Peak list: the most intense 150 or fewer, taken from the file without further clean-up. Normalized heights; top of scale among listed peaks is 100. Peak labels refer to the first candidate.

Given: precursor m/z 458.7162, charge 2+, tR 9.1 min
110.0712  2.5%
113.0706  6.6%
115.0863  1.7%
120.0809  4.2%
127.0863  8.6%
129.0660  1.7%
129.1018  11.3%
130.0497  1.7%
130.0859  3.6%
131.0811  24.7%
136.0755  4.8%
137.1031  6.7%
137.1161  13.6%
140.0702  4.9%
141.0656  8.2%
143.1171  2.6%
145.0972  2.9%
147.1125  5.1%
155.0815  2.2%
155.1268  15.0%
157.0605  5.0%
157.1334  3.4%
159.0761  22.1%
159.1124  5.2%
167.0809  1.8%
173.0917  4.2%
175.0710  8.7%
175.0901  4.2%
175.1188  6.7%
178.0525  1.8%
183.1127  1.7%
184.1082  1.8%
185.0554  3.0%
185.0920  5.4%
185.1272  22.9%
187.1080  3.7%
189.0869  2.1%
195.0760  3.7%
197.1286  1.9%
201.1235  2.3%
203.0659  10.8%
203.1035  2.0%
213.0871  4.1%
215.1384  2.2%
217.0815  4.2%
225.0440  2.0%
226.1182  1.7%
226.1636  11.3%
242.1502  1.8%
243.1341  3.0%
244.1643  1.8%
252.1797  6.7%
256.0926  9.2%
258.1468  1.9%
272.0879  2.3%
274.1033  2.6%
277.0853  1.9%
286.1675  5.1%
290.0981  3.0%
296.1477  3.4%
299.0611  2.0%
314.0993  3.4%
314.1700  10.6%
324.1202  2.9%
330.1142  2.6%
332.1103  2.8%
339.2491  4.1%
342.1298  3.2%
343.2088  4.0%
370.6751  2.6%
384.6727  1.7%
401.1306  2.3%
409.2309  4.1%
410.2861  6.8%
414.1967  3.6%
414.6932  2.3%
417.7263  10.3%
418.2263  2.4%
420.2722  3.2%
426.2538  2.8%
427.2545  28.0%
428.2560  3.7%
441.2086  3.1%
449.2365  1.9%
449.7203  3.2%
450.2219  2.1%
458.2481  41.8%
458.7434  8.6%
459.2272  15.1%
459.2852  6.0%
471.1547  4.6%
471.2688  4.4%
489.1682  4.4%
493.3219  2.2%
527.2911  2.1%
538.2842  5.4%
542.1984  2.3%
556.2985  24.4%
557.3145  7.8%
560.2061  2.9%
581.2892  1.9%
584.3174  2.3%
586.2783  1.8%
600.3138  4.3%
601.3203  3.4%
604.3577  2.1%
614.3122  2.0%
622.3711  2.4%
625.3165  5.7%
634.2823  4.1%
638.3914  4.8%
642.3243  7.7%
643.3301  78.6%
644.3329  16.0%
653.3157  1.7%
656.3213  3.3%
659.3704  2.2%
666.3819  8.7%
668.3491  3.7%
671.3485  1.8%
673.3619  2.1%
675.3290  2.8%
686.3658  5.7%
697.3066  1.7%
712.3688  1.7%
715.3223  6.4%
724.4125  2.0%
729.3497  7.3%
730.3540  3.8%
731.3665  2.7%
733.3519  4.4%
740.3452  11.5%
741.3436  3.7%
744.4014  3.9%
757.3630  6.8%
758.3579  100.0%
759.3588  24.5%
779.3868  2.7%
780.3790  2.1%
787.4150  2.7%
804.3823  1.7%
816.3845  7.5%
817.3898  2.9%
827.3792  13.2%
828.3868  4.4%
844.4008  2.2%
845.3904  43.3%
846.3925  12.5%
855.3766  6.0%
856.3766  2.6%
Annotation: 185.13 y(1)+, 314.17 y(2)+, 427.25 y(3)+, 556.30 y(4)+, 643.33 y(5)+, 758.36 y(6)+, 845.39 y(7)+, 159.08 b(2)+, 274.10 b(3)+, 538.28 y(4)-H2O+, 625.32 y(5)-H2O+, 740.35 y(6)-H2O+, 370.68 y(6)-H2O++, 827.38 y(7)-H2O+, 414.20 y(7)-H2O++, 141.07 b(2)-H2O+, 256.09 b(3)-H2O+, 131.08 a(2)+, 175.07 int(SD-CO), 185.06 int(SD-H2O), 189.09 int(SE-CO), 203.07 int(SD), 215.14 int(EL-CO), 217.08 int(SE), 243.13 int(EL), 272.09 int(SDS-H2O), 290.10 int(SDS), 314.10 int(DSE-H2O), 332.11 int(DSE), 428.26 y(3)+ 13C, 644.33 y(5)+ 13C, 741.34 y(6)-H2O+ 13C, 759.36 y(6)+ 13C, 828.39 y(7)-H2O+ 13C, 846.39 y(7)+ 13C
Hits:
* ASDSELER[Label:13C(6)15N(4)]	very high
Molecular formula: C29[13C]6H59N7[15N]4O17
Error: +0.6 ppm
Intensity explained: 51%
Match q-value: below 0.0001
Protein match: Plectin (PLEC, Q15149)
Position in protein: 2038-2045
Order taken from the database: none

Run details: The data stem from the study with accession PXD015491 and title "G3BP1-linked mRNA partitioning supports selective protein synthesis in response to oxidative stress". The sample under study is from Homo sapiens. The study asks how the stress granule nucleator G3BP1 partitions mRNAs and proteins under arsenite-induced oxidative stress in prostate cancer PC-3 cells. For proteomics, APEX proximity labelling compared heavy SILAC cells expressing APEX-G3BP1 with light SILAC cells expressing empty APEX vector, with or without arsenite. Biotinylated proteins were pulled down with streptavidin and the light and heavy samples were mixed per run. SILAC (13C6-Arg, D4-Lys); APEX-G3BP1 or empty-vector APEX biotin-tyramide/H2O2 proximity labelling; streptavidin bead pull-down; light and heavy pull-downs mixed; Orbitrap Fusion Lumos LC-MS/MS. The sample was digested using trypsin. Precursors were fragmented using HCD; instrument: Orbitrap Fusion Lumos.